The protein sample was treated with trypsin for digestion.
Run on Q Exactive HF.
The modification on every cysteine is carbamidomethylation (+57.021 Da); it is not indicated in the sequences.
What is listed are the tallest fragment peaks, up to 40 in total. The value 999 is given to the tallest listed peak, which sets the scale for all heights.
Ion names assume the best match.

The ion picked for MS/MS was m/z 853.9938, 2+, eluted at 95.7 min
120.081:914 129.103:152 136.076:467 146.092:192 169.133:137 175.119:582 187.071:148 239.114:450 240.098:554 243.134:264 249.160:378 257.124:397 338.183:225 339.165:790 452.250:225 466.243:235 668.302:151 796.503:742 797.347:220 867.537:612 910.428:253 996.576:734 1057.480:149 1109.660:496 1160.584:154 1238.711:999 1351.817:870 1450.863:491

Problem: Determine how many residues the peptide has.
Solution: Peptide length = 15 residues.

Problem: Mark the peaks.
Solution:
m/z 175.119: y1
m/z 239.114: b2-H2O
m/z 240.098: b2-NH3
m/z 243.134: internal IE
m/z 257.124: b2
m/z 338.183: b3-H2O
m/z 339.165: b3-NH3
m/z 452.250: b4-NH3
m/z 796.503: y7
m/z 867.537: y8
m/z 996.576: y9
m/z 1109.660: y10
m/z 1238.711: y11
m/z 1450.863: y13

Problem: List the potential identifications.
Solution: {"QQVIELEAPLAQLVR": "99%"}

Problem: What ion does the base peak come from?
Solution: The peak at m/z 1238.711 comes from y11, that is, the last 11 residues (ELEAPLAQLVR), charge 1+.

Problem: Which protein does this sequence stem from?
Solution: Fused MFS/spermidine synthase (NMQ05_03875, A0ACD4B8E9, Microbacterium maritypicum), residues 98 to 112 (not unique: other genes encoding it, 3).

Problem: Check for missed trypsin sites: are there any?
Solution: None.